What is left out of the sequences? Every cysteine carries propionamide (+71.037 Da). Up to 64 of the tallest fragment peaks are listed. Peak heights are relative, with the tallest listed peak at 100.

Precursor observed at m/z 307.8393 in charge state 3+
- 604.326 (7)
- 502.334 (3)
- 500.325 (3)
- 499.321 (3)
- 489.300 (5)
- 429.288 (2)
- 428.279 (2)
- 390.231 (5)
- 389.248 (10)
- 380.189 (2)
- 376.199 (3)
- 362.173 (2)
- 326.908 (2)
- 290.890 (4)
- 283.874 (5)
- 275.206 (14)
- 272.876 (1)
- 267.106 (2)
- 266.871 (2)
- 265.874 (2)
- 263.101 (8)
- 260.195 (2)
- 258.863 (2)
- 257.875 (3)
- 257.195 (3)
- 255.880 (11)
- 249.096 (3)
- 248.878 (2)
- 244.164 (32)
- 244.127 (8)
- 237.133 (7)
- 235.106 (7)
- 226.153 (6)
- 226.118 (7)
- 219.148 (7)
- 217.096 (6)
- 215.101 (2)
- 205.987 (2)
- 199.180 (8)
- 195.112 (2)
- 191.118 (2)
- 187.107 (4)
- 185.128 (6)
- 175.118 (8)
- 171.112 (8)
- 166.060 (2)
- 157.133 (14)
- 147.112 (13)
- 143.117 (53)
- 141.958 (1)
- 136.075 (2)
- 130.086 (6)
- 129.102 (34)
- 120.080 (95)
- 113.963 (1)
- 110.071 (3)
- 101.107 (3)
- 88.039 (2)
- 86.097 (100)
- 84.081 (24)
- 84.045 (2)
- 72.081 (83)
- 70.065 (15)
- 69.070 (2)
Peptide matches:
  AVFDVDKK (firm)
PTMs: none
Monoisotopic mass: 920.4967 Da
Bond coverage: 6 of 7
From protein: Succinyl-CoA:3-ketoacid coenzyme A transferase 1, mitochondrial (OXCT1, P55809)
Residues: 474-481
Neutral mass: 920.496 Da
Ions assigned:
* 72.081 = imm. V
* 84.081 = imm. K-NH3
* 88.039 = imm. D
* 101.107 = imm. K
* 120.080 = imm. F
* 129.102 = y1-H2O
* 130.086 = y1-NH3
* 143.117 = a2
* 147.112 = y1
* 171.112 = b2
* 187.107 = y3-NH3 2+
* 215.101 = int DV
* 235.106 = int FD-CO
* 244.127 = int DK
* 257.195 = y2-H2O
* 263.101 = int FD
* 275.206 = y2
* 376.199 = y6 2+
* 390.231 = y3
* 489.300 = y4
* 604.326 = y5

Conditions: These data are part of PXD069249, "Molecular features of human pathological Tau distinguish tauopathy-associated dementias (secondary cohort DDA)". The sample material stems from Homo sapiens. Enzyme: trypsin. These are HCD spectra acquired on Q Exactive HF.